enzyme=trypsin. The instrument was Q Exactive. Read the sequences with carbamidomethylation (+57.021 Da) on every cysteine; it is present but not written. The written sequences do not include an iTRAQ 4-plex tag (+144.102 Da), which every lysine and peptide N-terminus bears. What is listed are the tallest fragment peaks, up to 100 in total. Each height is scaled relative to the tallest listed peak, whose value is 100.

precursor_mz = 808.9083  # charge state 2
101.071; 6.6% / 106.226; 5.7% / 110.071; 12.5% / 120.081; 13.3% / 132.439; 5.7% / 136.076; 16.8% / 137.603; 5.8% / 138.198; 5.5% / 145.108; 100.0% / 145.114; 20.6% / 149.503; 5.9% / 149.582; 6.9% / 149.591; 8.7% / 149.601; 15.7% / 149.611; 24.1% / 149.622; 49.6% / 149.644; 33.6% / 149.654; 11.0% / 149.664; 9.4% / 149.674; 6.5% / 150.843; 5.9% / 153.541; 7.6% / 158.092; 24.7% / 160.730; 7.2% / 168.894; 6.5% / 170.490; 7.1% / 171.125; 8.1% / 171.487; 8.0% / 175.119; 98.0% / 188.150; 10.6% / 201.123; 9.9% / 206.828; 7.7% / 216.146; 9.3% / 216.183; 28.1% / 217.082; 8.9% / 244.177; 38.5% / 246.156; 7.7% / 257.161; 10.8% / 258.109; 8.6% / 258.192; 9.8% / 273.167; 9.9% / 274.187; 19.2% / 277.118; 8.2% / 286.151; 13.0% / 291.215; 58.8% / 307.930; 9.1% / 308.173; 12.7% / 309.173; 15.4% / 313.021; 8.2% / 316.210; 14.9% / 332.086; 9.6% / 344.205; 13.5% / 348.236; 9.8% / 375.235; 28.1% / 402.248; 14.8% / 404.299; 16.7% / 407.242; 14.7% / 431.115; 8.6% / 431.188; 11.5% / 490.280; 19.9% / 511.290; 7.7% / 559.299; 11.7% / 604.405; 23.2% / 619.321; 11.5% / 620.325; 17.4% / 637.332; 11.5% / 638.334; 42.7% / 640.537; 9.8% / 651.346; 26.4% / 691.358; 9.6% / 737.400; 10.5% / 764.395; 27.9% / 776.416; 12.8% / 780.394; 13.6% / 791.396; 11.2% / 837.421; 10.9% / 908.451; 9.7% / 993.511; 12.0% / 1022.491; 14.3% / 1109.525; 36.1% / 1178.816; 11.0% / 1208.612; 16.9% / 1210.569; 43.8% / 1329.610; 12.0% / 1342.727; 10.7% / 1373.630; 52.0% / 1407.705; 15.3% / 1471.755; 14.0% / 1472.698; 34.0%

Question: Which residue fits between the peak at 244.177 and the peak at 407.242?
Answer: The residue matching the gap of 163.065 is tyrosine (Y), residue mass 163.063.

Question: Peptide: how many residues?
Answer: The peptide is 12 residues long.

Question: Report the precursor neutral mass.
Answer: Mass (neutral) 1615.802 Da, computed as (m/z − 1.00728) × 2.

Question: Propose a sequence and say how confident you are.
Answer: VYTSNQEFETVR [99%]

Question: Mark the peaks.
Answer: 101.071 [immonium Q], 120.081 [immonium F], 136.076 [immonium Y], 145.108 [whole tag], 158.092 [y1-NH3+], 175.119 [y1+], 216.183 [a1+], 244.177 [b1+], 257.161 [y2-NH3+], 274.187 [y2+], 375.235 [y3+], 407.242 [b2+], 431.188 [internal-TSNQ], 490.280 [b3-H2O+], 651.346 [y5+], 691.358 [b5-H2O+], 780.394 [y6+], 837.421 [b6+], 908.451 [y7+], 1022.491 [y8+], 1109.525 [y9+], 1210.569 [y10+], 1373.630 [y11+]

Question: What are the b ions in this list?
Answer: b1, b2 and b6.